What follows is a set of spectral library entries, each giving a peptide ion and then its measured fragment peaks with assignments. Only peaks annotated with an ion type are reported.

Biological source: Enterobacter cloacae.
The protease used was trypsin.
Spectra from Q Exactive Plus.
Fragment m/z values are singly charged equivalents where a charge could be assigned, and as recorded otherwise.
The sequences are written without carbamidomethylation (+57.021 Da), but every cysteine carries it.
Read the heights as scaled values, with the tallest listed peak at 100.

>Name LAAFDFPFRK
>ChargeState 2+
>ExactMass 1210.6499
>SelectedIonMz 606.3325
peak	Ion m/z	RelativeIntensity	ion
1	84.0816	6	imm. K-NH3
2	86.0972	99	imm. L/I
3	115.0873	4	int. AA-CO
4	120.0813	39	imm. F
5	129.1028	8	y1-H2O
6	143.0821	5	int. AA
7	147.1128	4	y1
8	157.1339	49	a2
9	185.1289	89	b2
10	191.1183	21	int. AF-CO
11	219.1132	10	int. AF
12	235.1092	3	int. FD-CO
13	245.1300	3	int. FP
14	256.1660	41	b3
15	263.1035	9	int. FD
16	303.2147	4	y2
17	334.1407	18	int. AFD
18	401.2299	2	int. PFR
19	405.1781	5	int. AAFD
20	518.2626	3	b5
21	530.3135	4	y4-NH3
22	547.3370	59	y4
23	677.3721	6	y5-NH3
24	694.4052	100	y5
25	792.4072	2	y6-NH3
26	809.4315	63	y6
27	956.5015	62	y7
28	1027.5380	86	y8
29	1098.5760	35	y9
P(correct): 0.99